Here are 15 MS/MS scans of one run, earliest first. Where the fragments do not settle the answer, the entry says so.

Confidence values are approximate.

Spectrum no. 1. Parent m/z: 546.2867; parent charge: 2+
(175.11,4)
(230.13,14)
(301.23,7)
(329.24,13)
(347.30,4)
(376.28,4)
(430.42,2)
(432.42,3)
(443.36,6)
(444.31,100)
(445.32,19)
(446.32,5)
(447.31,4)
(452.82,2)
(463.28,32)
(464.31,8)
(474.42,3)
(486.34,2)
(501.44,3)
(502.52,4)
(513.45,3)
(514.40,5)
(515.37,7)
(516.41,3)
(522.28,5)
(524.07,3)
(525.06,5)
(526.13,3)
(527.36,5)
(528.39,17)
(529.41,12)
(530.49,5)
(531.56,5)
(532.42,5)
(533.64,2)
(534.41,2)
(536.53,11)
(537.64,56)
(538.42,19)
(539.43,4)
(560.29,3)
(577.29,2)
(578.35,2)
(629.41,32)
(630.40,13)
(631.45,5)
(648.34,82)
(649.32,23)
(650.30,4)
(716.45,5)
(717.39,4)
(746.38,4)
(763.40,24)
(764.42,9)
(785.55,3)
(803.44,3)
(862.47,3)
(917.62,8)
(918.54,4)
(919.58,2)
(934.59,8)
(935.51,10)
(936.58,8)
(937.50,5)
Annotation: 175.11 -> y(1); 301.23 -> a(1); 329.24 -> b(1); 376.28 -> y(3); 444.31 -> b(2); 445.32 -> b(2) 13C; 463.28 -> y(4); 464.31 -> y(4) 13C; 515.37 -> b(3); 516.41 -> b(3) 13C; 537.64 -> precursor-H2O 2+; 560.29 -> y(5)-NH3; 577.29 -> y(5); 629.41 -> b(4); 648.34 -> y(6); 649.32 -> y(6) 13C; 716.45 -> b(5); 746.38 -> y(7)-NH3; 763.40 -> y(7); 764.42 -> y(7) 13C; 785.55 -> b(6)-H2O; 803.44 -> b(6); 917.62 -> b(7); 918.54 -> b(7) 13C
Call: [+229.1629]-VN[+0.9840]ANSSNR
Probability correct: 70%
Runners-up: [+229.1629]-VNAN[+0.9840]SSNR (25%)
The doubt is over which residue is modified.

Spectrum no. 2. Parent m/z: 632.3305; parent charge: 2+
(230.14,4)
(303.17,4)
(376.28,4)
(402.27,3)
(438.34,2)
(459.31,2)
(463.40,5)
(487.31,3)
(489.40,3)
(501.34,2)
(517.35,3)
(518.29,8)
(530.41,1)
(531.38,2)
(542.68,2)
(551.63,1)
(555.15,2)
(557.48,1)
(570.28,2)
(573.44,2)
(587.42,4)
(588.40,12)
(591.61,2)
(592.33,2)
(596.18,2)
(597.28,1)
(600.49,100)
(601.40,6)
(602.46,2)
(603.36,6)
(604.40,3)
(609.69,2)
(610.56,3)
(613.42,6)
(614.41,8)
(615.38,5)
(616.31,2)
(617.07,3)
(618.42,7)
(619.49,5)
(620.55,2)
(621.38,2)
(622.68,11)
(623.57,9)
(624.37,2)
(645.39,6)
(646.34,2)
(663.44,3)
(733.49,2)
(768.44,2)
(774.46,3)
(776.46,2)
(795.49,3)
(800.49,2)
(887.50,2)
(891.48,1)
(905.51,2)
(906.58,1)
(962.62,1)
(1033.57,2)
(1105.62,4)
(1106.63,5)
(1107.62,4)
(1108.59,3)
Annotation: 402.27 -> y(4); 645.39 -> y(6); 646.34 -> y(6) 13C; 774.46 -> y(7); 887.50 -> y(8)
Call: [+229.1629]-M[+15.9949]LENEGIGR
Probability correct: 65%
Runners-up: none in contention

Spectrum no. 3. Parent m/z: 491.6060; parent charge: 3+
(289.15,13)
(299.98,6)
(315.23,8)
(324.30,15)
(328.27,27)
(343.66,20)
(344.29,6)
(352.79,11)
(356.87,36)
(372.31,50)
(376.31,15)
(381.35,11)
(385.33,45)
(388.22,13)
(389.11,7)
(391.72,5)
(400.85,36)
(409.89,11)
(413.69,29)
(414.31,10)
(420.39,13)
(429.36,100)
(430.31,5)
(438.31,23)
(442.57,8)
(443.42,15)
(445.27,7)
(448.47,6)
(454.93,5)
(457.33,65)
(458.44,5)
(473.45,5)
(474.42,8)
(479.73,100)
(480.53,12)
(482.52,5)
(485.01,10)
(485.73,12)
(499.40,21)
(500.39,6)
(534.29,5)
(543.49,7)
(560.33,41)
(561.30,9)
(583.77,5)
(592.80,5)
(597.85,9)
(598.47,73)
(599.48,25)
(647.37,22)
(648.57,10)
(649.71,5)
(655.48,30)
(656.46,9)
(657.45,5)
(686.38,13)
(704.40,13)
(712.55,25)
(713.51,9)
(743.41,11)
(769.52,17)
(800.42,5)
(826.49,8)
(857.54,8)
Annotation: 289.15 -> y(2); 324.30 -> y(6) 2+; 352.79 -> y(7) 2+; 376.31 -> b(7)-H2O 2+; 381.35 -> y(8) 2+; 385.33 -> b(7) 2+; 388.22 -> y(3); 409.89 -> y(9) 2+; 438.31 -> y(10) 2+; 445.27 -> y(4); 457.33 -> b(9) 2+; 485.73 -> precursor-H2O 3+; 499.40 -> b(3); 500.39 -> b(3) 13C; 534.29 -> b(11)-H2O 2+; 560.33 -> y(5); 561.30 -> y(5) 13C; 592.80 -> b(12) 2+; 598.47 -> b(4); 599.48 -> b(4) 13C; 647.37 -> y(6); 655.48 -> b(5); 656.46 -> b(5) 13C; 686.38 -> y(7)-H2O; 704.40 -> y(7); 712.55 -> b(6); 713.51 -> b(6) 13C; 743.41 -> y(8)-H2O; 769.52 -> b(7); 800.42 -> y(9)-H2O; 826.49 -> b(8)
Call: [+229.1629]-VIGVGGGGSN[+0.9840]GVNR
Probability correct: 95%
Runners-up: none in contention
Modified residues: a TMT 6/10/11-plex tag on the N-terminus and deamidation on N10
Formula: C58[13C]4H106N19[15N]O21
Theoretical neutral mass: 1471.7946 Da
Error: +1.1 ppm

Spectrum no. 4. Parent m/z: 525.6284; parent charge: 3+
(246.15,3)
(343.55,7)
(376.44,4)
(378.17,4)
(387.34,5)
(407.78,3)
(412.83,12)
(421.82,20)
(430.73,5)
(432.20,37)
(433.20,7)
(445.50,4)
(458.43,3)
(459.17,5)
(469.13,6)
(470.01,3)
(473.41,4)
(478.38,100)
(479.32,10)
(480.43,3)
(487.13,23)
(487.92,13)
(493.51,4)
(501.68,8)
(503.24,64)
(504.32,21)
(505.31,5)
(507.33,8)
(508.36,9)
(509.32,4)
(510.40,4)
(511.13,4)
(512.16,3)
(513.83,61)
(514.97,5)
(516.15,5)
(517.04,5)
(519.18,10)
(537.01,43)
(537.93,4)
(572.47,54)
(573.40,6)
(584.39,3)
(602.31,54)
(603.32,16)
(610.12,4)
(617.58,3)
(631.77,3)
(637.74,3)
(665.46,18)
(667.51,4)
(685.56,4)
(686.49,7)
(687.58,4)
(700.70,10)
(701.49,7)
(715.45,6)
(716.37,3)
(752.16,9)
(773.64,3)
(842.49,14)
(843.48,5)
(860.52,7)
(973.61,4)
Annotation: 246.15 -> y(2); 421.82 -> b(7)-H2O 2+; 430.73 -> b(7) 2+; 432.20 -> y(4); 433.20 -> y(4) 13C; 473.41 -> a(3); 478.38 -> b(8)-H2O 2+; 487.13 -> b(8) 2+; 503.24 -> y(5); 504.32 -> y(5) 13C; 537.01 -> b(9) 2+; 572.47 -> b(10) 2+; 602.31 -> y(6); 603.32 -> y(6) 13C; 665.46 -> b(12) 2+; 686.49 -> b(5); 700.70 -> b(13) 2+; 715.45 -> y(7); 716.37 -> y(7) 13C; 842.49 -> b(7)-H2O; 860.52 -> b(7); 973.61 -> b(8)
Call: [+229.1629]-ITGNASSIVAN[+0.9840]AAR
Probability correct: 90%
Runners-up: none in contention
Modified residues: a TMT 6/10/11-plex tag on the N-terminus and deamidation on N11
Formula: C63[13C]4H116N19[15N]O23
Theoretical neutral mass: 1573.8627 Da
Error: +0.4 ppm

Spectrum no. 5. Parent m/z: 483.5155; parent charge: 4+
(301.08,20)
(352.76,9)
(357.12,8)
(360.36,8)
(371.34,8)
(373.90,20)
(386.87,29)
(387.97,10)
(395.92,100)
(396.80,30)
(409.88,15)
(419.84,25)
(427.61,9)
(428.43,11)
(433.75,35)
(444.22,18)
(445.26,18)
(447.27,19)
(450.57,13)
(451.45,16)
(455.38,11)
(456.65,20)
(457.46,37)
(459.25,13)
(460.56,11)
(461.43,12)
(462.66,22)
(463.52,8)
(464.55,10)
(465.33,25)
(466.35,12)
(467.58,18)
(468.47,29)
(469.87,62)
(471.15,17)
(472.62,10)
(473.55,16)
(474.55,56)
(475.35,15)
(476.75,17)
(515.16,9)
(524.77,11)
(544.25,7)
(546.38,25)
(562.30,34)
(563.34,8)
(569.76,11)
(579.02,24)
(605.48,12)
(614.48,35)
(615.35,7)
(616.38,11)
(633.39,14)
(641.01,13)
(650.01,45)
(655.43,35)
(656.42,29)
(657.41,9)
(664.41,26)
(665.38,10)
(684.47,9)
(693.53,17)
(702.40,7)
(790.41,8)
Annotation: 360.36 -> y(3); 447.27 -> y(4); 473.55 -> y(10) 2+; 544.25 -> y(5)-H2O; 546.38 -> b(3); 562.30 -> y(5); 563.34 -> y(5) 13C; 579.02 -> b(9) 2+; 614.48 -> b(10) 2+; 633.39 -> y(6); 650.01 -> b(11) 2+; 693.53 -> y(14) 2+
Call: SK[+229.1629]TPLTEAVAAADSQGR
Probability correct: 99%
Runners-up: none in contention
Modified residues: a TMT 6/10/11-plex tag on K2
Formula: C78[13C]4H140N23[15N]O29
Theoretical neutral mass: 1930.0323 Da
Error: +0.3 ppm

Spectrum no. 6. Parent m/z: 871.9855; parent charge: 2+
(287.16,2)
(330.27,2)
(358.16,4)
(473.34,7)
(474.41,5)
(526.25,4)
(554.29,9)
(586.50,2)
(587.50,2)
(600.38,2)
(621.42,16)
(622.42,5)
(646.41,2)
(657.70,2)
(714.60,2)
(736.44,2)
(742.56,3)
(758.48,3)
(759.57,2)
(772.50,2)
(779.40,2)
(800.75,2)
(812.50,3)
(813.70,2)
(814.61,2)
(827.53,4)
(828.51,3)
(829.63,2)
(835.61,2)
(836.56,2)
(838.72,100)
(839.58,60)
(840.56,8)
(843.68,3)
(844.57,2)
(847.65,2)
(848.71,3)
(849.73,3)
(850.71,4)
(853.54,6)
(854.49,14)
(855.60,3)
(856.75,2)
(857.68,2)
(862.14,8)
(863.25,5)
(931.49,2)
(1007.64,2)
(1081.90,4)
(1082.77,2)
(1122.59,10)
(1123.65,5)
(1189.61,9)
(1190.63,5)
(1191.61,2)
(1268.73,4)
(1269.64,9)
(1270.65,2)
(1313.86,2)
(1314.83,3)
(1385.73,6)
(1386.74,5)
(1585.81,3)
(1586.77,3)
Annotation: 287.16 -> b(1); 330.27 -> a(2); 358.16 -> b(2); 526.25 -> a(4); 554.29 -> b(4); 621.42 -> y(5); 622.42 -> y(5) 13C; 736.44 -> y(6); 1007.64 -> b(8); 1122.59 -> b(9); 1123.65 -> b(9) 13C; 1189.61 -> y(10); 1190.63 -> y(10) 13C; 1385.73 -> y(12); 1386.74 -> y(12) 13C
Call: [+229.1629]-GAPVPQVEN[+0.9840]GYLLR
Probability correct: 70%
Runners-up: none in contention

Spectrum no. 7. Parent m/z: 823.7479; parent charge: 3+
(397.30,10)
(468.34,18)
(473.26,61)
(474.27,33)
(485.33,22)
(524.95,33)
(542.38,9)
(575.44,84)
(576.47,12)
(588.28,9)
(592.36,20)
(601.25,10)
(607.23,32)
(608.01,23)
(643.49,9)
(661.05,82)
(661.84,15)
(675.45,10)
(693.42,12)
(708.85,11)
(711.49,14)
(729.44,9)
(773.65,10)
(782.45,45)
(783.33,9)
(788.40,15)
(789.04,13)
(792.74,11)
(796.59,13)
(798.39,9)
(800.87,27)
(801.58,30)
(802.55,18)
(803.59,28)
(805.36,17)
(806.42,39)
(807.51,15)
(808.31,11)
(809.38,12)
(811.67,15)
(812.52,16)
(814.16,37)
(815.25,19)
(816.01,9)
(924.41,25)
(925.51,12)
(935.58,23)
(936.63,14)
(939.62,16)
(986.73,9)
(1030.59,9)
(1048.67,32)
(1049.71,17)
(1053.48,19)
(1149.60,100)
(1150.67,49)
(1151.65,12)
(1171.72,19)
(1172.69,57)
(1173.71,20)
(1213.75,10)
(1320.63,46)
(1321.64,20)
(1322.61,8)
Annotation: 524.95 -> b(8) 2+; 592.36 -> b(4); 643.49 -> b(11)-H2O 2+; 661.05 -> y(12) 2+; 693.42 -> b(5); 708.85 -> b(12) 2+; 711.49 -> y(13) 2+; 773.65 -> b(13) 2+; 806.42 -> b(6); 807.51 -> b(6) 13C; 924.41 -> y(8); 925.51 -> y(8) 13C; 935.58 -> b(7); 936.63 -> b(7) 13C; 939.62 -> y(17) 2+; 1030.59 -> b(8)-H2O; 1048.67 -> b(8); 1049.71 -> b(8) 13C; 1053.48 -> y(9); 1149.60 -> b(9); 1150.67 -> b(9) 13C; 1320.63 -> y(12); 1321.64 -> y(12) 13C
Call: [+229.1629]-AYGATLELTPGIEGM[+31.9898]AGC[+57.0215]IQR
Probability correct: 35%
Runners-up: none in contention

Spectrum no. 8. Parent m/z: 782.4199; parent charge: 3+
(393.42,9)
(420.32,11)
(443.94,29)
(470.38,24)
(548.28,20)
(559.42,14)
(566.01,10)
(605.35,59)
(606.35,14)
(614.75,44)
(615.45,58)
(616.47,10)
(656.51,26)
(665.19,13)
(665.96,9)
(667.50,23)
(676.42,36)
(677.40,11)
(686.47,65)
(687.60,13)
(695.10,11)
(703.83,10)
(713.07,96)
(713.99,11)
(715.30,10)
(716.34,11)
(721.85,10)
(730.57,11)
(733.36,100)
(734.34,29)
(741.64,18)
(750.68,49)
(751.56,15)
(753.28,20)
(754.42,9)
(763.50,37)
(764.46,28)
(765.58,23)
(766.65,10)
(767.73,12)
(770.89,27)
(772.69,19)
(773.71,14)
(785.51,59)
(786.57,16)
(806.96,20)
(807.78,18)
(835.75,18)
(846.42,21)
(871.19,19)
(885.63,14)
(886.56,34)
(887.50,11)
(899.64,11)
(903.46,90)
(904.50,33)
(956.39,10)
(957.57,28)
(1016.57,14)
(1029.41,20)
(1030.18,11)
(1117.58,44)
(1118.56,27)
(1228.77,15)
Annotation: 420.32 -> y(3); 548.28 -> y(4); 559.42 -> y(11) 2+; 605.35 -> y(5); 606.35 -> y(5) 13C; 614.75 -> b(11) 2+; 615.45 -> b(4); 616.47 -> b(4) 13C; 656.51 -> b(12)-H2O 2+; 676.42 -> y(6); 677.40 -> y(6) 13C; 686.47 -> b(5); 687.60 -> b(5) 13C; 695.10 -> y(14) 2+; 713.07 -> b(13)-H2O 2+; 716.34 -> y(7)-NH3; 730.57 -> y(15) 2+; 733.36 -> y(7); 734.34 -> y(7) 13C; 741.64 -> b(14)-H2O 2+; 750.68 -> b(14) 2+; 785.51 -> b(6); 786.57 -> b(6) 13C; 806.96 -> b(15) 2+; 835.75 -> b(16) 2+; 846.42 -> y(8); 871.19 -> b(17) 2+; 886.56 -> b(7); 887.50 -> b(7) 13C; 899.64 -> b(18) 2+; 903.46 -> y(9); 904.50 -> y(9) 13C; 957.57 -> b(8); 1016.57 -> y(10); 1117.58 -> y(11); 1118.56 -> y(11) 13C; 1228.77 -> b(11)
Call: [+229.1629]-SNAIAVTAN[+0.9840]GVTLGIGAGQMNR
Probability correct: 95%
Runners-up: none in contention
Modified residues: a TMT 6/10/11-plex tag on the N-terminus and deamidation on N9
Formula: C95[13C]4H170N29[15N]O33S
Theoretical neutral mass: 2344.2372 Da
Error: +0.3 ppm

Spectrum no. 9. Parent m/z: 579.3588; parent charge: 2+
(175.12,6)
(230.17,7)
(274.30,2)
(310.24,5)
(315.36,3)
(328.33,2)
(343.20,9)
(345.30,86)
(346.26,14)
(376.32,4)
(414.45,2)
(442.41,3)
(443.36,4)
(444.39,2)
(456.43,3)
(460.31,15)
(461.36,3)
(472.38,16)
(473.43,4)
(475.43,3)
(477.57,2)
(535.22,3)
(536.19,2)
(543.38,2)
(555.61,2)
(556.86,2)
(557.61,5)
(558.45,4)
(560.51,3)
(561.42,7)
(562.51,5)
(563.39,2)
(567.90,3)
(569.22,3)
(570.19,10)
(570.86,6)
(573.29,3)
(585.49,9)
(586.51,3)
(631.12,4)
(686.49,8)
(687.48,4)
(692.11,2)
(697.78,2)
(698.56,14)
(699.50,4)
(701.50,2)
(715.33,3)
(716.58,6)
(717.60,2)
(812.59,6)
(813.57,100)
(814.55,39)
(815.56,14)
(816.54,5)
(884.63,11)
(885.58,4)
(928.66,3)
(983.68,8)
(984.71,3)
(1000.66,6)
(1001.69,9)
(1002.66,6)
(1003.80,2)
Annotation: 175.12 -> y(1); 274.30 -> y(2); 315.36 -> a(1); 343.20 -> b(1); 345.30 -> y(3); 443.36 -> y(4)-NH3; 460.31 -> y(4); 461.36 -> y(4) 13C; 472.38 -> b(2); 473.43 -> b(2) 13C; 570.19 -> precursor-H2O 2+; 585.49 -> b(3); 586.51 -> b(3) 13C; 686.49 -> y(6); 687.48 -> y(6) 13C; 698.56 -> b(4); 699.50 -> b(4) 13C; 813.57 -> b(5); 814.55 -> b(5) 13C; 815.56 -> y(7); 816.54 -> y(7) 13C; 884.63 -> b(6); 885.58 -> b(6) 13C; 983.68 -> b(7); 984.71 -> b(7) 13C
Call: [+229.1629]-IEILN[+0.9840]AVR
Probability correct: 99%
Runners-up: none in contention
Modified residues: a TMT 6/10/11-plex tag on the N-terminus and deamidation on N5
Formula: C49[13C]4H93N12[15N]O15
Theoretical neutral mass: 1156.7019 Da
Error: +1.0 ppm

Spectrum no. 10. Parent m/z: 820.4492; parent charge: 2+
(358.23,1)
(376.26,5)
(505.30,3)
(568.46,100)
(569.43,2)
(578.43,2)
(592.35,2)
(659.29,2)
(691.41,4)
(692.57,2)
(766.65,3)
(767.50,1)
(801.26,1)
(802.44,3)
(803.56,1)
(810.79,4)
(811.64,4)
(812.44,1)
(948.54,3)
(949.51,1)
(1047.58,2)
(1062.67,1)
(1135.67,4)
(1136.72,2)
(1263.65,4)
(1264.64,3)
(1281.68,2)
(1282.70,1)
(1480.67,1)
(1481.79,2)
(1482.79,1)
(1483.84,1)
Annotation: 358.23 -> y(1)-H2O; 376.26 -> y(1); 691.41 -> y(4); 692.57 -> y(4) 13C; 811.64 -> precursor-H2O 2+; 948.54 -> y(6); 1263.65 -> y(9)-H2O
Call: [+229.1629]-Q[+0.9840]SFVQELSDK[+229.1629]
Probability correct: 45%
Runners-up: none in contention

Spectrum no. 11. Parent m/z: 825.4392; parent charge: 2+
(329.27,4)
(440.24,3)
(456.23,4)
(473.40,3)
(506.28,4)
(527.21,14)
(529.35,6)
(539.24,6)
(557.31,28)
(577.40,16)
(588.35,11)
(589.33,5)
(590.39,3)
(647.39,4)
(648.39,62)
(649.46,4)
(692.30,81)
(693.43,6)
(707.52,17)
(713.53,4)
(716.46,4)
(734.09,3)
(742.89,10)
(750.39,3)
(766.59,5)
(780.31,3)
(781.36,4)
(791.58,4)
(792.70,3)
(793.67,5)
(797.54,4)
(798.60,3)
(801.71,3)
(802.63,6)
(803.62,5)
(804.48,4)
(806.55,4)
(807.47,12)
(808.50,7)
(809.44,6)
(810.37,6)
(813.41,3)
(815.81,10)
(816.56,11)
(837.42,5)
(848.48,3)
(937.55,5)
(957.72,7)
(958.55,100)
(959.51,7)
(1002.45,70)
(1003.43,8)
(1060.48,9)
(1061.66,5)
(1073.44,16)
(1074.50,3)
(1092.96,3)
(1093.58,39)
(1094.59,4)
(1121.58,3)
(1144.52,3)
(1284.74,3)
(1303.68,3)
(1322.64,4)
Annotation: 506.28 -> b(2); 577.40 -> b(3); 648.39 -> b(4); 649.46 -> b(4) 13C; 692.30 -> y(6); 693.43 -> y(6) 13C; 816.56 -> precursor-H2O 2+; 848.48 -> y(8); 958.55 -> b(8); 959.51 -> b(8) 13C; 1002.45 -> y(10); 1003.43 -> y(10) 13C; 1073.44 -> y(11); 1074.50 -> y(11) 13C; 1144.52 -> y(12); 1284.74 -> b(11)
Call: [+229.1629]-YLAAPGGVPTQEAF
Probability correct: 99%
Runners-up: none in contention
Modified residues: a TMT 6/10/11-plex tag on the N-terminus
Formula: C74[13C]4H117N16[15N]O22
Theoretical neutral mass: 1648.8664 Da
Error: -1.5 ppm

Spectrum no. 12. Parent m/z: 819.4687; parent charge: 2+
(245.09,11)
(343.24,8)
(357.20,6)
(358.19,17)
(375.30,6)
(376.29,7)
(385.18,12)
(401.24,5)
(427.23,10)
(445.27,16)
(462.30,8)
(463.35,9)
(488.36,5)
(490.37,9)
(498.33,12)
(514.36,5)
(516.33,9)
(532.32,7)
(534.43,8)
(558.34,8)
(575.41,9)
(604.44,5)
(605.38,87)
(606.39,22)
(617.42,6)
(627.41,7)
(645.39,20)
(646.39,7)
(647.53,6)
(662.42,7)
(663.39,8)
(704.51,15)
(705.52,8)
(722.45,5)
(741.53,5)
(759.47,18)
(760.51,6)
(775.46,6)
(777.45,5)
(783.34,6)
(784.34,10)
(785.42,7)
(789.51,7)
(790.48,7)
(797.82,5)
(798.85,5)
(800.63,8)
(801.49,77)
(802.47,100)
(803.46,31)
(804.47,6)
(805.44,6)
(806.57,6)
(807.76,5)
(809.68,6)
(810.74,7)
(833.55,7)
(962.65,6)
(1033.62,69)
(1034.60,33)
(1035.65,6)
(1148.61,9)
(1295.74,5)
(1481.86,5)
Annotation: 343.24 -> b(1); 376.29 -> y(1); 445.27 -> y(2)-H2O; 462.30 -> a(2); 463.35 -> y(2); 490.37 -> b(2); 516.33 -> y(3)-H2O; 534.43 -> y(3); 605.38 -> b(3); 606.39 -> b(3) 13C; 777.45 -> a(5); 805.44 -> b(5); 833.55 -> y(5); 962.65 -> y(6); 1033.62 -> y(7); 1034.60 -> y(7) 13C; 1148.61 -> y(8); 1295.74 -> y(9)
Call: [+229.1629]-LFN[+0.9840]AEWLASK[+229.1629]
Probability correct: 98%
Runners-up: none in contention
Modified residues: a TMT 6/10/11-plex tag on the N-terminus, deamidation on N3 and a TMT 6/10/11-plex tag on K10
Formula: C72[13C]8H122N14[15N]2O20
Theoretical neutral mass: 1636.9230 Da
Error: -0.1 ppm

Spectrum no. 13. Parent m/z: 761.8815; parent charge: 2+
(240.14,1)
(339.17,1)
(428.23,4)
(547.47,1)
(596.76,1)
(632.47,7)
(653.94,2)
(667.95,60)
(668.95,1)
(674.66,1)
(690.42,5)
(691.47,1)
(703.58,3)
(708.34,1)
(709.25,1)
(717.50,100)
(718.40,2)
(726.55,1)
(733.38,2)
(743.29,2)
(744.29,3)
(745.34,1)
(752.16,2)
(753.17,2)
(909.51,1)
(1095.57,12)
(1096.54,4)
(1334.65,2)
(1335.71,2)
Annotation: 428.23 -> y(5); 909.51 -> b(6); 1095.57 -> b(7); 1096.54 -> b(7) 13C; 1334.65 -> b(10); 1335.71 -> b(10) 13C
Call: [+229.1629]-GFLSDC[+57.0215]WPAAVA
Probability correct: 90%
Runners-up: none in contention
Modified residues: a TMT 6/10/11-plex tag on the N-terminus and carbamidomethylation on C6
Formula: C67[13C]4H104N15[15N]O19S
Theoretical neutral mass: 1521.7489 Da
Error: -0.3 ppm

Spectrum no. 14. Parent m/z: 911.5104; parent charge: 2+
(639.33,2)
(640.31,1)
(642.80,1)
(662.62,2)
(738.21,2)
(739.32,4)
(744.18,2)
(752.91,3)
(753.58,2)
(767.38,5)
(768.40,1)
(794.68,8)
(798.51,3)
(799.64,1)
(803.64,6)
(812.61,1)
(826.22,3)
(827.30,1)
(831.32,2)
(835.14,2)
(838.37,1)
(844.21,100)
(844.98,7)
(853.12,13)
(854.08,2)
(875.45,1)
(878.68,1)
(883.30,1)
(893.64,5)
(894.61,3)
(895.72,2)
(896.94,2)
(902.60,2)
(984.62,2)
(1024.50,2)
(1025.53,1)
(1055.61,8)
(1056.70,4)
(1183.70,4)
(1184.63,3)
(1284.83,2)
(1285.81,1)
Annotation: 639.33 -> y(6); 767.38 -> y(8); 768.40 -> y(8) 13C; 798.51 -> b(5); 799.64 -> b(5) 13C; 902.60 -> precursor-H2O 2+; 984.62 -> b(7); 1055.61 -> b(8); 1056.70 -> b(8) 13C; 1183.70 -> b(10); 1184.63 -> b(10) 13C; 1284.83 -> b(11); 1285.81 -> b(11) 13C
Call: [+229.1629]-ITQIIDAAGATGYTVV
Probability correct: 90%
Runners-up: none in contention
Modified residues: a TMT 6/10/11-plex tag on the N-terminus
Formula: C79[13C]4H137N18[15N]O26
Theoretical neutral mass: 1821.0087 Da
Error: -1.3 ppm

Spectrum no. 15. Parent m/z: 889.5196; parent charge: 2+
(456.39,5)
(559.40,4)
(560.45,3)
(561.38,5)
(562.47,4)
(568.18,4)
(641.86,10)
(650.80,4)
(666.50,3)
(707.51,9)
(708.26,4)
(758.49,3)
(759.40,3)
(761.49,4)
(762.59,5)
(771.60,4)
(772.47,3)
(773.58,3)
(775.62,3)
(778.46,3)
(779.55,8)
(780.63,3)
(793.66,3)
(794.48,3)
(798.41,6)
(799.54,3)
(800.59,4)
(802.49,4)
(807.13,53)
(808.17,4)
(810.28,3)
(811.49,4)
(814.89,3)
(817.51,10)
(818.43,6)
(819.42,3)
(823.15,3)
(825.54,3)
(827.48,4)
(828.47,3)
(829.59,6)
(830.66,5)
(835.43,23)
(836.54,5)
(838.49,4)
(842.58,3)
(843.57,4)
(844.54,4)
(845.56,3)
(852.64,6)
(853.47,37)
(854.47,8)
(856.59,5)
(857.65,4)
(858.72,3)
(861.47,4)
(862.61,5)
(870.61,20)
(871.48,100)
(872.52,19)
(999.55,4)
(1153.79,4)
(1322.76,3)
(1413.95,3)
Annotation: 456.39 -> b(2); 666.50 -> b(4); 761.49 -> b(5)-H2O; 779.55 -> b(5); 780.63 -> b(5) 13C; 852.64 -> a(6); 862.61 -> b(6)-H2O; 999.55 -> y(9); 1153.79 -> b(9); 1322.76 -> y(12); 1413.95 -> b(11)
Call: [+229.1629]-ILPLLTDGTFLQAF
Probability correct: 80%
Runners-up: none in contention

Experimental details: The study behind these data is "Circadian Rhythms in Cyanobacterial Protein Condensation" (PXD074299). Sample organism: Synechococcus elongatus PCC 7942 = FACHB-805. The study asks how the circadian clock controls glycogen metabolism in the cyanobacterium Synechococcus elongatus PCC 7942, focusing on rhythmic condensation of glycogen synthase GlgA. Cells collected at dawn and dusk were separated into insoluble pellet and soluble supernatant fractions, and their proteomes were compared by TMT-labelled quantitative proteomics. Experimental condition: strain: PCC 7942; time: dawn; extract: soluble supernatant fraction. The digestion used trypsin. Instrument used: Orbitrap Fusion Lumos. Fragmentation used: CID. Low-resolution MS/MS; allow 0.5 m/z on fragment masses.